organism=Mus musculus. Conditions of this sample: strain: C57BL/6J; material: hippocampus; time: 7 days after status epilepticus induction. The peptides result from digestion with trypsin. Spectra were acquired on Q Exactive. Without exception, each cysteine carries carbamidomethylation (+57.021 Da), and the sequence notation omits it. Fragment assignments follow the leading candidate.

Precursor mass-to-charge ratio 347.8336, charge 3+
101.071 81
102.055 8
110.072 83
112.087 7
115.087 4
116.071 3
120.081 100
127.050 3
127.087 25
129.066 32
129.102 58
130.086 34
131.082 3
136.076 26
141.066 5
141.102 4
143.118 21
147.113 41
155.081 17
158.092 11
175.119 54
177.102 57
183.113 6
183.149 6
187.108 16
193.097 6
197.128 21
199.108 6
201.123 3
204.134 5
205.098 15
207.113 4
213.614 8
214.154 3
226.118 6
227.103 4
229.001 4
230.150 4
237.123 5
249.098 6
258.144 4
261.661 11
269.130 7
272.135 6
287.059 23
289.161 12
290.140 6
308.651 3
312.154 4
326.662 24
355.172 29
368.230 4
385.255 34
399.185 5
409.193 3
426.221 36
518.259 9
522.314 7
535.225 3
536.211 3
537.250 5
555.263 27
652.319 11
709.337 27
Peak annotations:
120.081  F immonium
110.072  H immonium
101.071  a2
175.119  y1
426.221  y3
129.066  b2
355.172  y6^2
555.263  y4
709.337  y6
127.087  internal GP-CO
326.662  y5^2
155.081  internal GP
205.098  y3-NH3^2
289.161  y2
652.319  y5
158.092  a3
102.055  E immonium
213.614  y3^2
112.087  R-NH3 immonium
269.130  y4-H2O^2
199.108  internal PE-CO
272.135  y2-NH3
537.250  y4-H2O
227.103  internal PE
409.193  y3-NH3
Likeliest peptide: GAGFGPEHNR 99%
Modifications: none
Molecular formula: C44H64N16O14
Calculated monoisotopic mass: 1040.4788 Da
Precursor mass error: +0.2 ppm
Intensity explained: 58%
Bonds covered: 7 of 9
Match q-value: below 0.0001
Protein: OCIA domain-containing protein 2 (Ociad2, Q9D8W7)
Taxon: Mus musculus